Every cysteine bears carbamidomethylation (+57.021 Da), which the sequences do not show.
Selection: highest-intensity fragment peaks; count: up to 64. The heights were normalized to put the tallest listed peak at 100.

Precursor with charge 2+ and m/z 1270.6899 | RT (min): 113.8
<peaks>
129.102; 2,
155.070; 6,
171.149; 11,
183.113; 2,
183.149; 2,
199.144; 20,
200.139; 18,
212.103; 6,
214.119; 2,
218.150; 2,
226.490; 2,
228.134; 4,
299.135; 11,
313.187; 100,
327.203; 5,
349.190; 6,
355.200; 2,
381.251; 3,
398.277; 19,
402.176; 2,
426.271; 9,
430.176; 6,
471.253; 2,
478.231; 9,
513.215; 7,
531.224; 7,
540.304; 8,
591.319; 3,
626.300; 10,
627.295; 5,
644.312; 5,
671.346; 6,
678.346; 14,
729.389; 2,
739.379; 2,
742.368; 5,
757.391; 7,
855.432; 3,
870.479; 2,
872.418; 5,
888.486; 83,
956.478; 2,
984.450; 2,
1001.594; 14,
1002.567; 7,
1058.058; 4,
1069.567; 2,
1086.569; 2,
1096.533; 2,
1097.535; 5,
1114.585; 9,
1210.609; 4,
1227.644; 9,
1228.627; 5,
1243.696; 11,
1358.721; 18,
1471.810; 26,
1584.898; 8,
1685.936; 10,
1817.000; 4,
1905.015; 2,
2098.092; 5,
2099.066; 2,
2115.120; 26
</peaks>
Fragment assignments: 129.102 (y1-H2O); 171.149 (a2); 199.144 (b2); 200.139 (y2-H2O); 212.103 (internal PN); 214.119 (internal VN); 218.150 (y2); 228.134 (internal NI); 299.135 (internal PNS); 313.187 (b3); 327.203 (internal VNI); 349.190 (y3); 398.277 (a4); 426.271 (b4); 430.176 (internal PNSM); 478.231 (y4); 531.224 (internal PNSMT); 540.304 (internal PISIE); 591.319 (y5); 644.312 (internal PNSMTI); 671.346 (y12-NH3++); 678.346 (y6); 855.432 (b8); 870.479 (y8-H2O); 888.486 (y8); 956.478 (b9); 1058.058 (y19++); 1069.567 (b10); 1114.585 (y20++); 1243.696 (y11); 1358.721 (y12); 1471.810 (y13); 1584.898 (y14); 1685.936 (y15); 1817.000 (y16); 2098.092 (y19-NH3); 2115.120 (y19)
Proposed peptide: VVNIPNSMTILDELLPISIEMAK
Estimated confidence: 0.99
Modifications: none; Mass error: +0.4 ppm; Bonds covered: 15 of 22; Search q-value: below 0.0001

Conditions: Sample origin: Solanum lycopersicum. Sample details: strain: Micro-Tom; material: stamens from 10 mm floral buds. Cleaved with trypsin. The peptides were measured on Q Exactive.